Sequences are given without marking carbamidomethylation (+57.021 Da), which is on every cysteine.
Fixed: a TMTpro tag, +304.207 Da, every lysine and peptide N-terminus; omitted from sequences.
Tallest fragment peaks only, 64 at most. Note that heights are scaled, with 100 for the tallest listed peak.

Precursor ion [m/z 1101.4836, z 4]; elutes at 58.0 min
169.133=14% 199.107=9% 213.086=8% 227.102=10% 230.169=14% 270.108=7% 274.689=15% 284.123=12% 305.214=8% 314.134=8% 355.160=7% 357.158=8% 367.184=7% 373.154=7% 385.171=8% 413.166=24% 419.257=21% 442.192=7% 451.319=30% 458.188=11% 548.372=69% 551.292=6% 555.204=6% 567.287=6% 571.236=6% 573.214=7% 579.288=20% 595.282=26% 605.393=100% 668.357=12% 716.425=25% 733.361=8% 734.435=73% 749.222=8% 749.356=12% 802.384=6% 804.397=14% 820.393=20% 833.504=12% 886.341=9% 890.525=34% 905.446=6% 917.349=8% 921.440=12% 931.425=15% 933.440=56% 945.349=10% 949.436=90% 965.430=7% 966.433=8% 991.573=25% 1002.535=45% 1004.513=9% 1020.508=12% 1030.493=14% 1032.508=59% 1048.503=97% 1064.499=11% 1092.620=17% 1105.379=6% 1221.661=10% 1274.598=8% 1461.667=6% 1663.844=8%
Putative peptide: NCP(+15.99)GAEVPEGECCPVCP(+15.99)DGSESP(+15.99)TDQETTGVEGPK
Certainty: outside chance, 10%
Close rivals: NCP(+15.99)GAEVPEGECCP(+15.99)VCPDGSESP(+15.99)TDQETTGVEGPK (outside chance, 10%); NCP(+15.99)GAEVPEGECCP(+15.99)VCP(+15.99)DGSESPTDQETTGVEGPK (outside chance, 10%)
Neutral mass: 4401.905 Da
Labelled peaks under the best match: 199.107 -> PE-CO internal, 227.102 -> PE internal, 274.689 -> y_2^2, 284.123 -> PEG internal, 305.214 -> tag ion, 357.158 -> CPV internal, 373.154 -> VCP(+15.99) internal, 413.166 -> PEGE internal, 419.257 -> b_1, 451.319 -> y_1, 458.188 -> P(+15.99)TDQ internal, 548.372 -> y_2, 551.292 -> a_2, 579.288 -> b_2, 605.393 -> y_3, 716.425 -> y_4-H2O, 734.435 -> y_4, 749.356 -> b_4, 802.384 -> b_5-H2O, 820.393 -> b_5, 833.504 -> y_5, 890.525 -> y_6, 921.440 -> a_6, 931.425 -> b_6-H2O, 949.436 -> b_6, 991.573 -> y_7, 1020.508 -> a_7, 1030.493 -> b_7-H2O, 1048.503 -> b_7, 1092.620 -> y_8, 1221.661 -> y_9, 1274.598 -> b_9

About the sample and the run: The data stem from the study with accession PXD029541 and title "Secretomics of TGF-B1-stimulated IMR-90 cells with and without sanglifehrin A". The specimen is from Homo sapiens. Conditioned medium (secretome) of IMR-90 fibroblasts; trypsin digestion, TMT labelling, pooling and fractionation; LC-MS/MS on an Orbitrap Fusion Lumos. Sample conditions: strain: IMR-90; material: lung fibroblast culture supernatant (secretome); method: TMT multiplexed, Orbitrap Fusion Lumos; extract: tryptic peptides. Digestion was done with trypsin.